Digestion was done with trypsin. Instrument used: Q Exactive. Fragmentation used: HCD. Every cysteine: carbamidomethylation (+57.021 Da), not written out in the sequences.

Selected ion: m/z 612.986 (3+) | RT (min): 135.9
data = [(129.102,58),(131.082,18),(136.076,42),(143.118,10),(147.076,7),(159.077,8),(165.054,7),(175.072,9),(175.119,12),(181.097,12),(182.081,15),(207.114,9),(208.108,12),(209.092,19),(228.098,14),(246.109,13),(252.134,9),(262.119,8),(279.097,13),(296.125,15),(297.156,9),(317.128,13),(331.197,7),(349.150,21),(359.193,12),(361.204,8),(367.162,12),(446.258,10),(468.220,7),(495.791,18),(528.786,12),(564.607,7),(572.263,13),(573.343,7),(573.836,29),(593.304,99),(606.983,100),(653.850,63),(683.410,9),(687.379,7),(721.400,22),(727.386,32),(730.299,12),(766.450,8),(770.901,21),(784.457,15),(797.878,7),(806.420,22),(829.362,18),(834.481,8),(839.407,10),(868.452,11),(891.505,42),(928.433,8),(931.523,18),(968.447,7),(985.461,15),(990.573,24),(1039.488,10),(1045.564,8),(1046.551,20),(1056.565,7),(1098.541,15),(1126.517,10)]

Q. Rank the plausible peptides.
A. QPASFCGVVGLKPTYGR
Certainty: very strong
Alternative assignments: none close

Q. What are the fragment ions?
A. 175.119 = y1, 593.304 = y5, 721.400 = y6, 361.204 = y6++, 834.481 = y7, 891.505 = y8, 446.258 = y8++, 990.573 = y9, 495.791 = y9++, 573.836 = y11++, 653.850 = y12++, 727.386 = y13++, 770.901 = y14++, 806.420 = y15++, 297.156 = b3, 208.108 = b2-H2O, 209.092 = b2-NH3, 367.162 = b4-NH3, 730.299 = b7-H2O, 829.362 = b8-H2O, 928.433 = b9-H2O, 985.461 = b10-H2O, 1098.541 = b11-H2O, 606.983 = parent-H2O+++, 131.082 = internal-AS-CO, 159.077 = internal-AS, 317.128 = internal-CGV, 136.076 = imm(Y)

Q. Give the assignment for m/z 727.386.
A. For m/z 727.386, the assignment is y13++: the last 13 residues (FCGVVGLKPTYGR), charge 2+.

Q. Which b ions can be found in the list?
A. b3.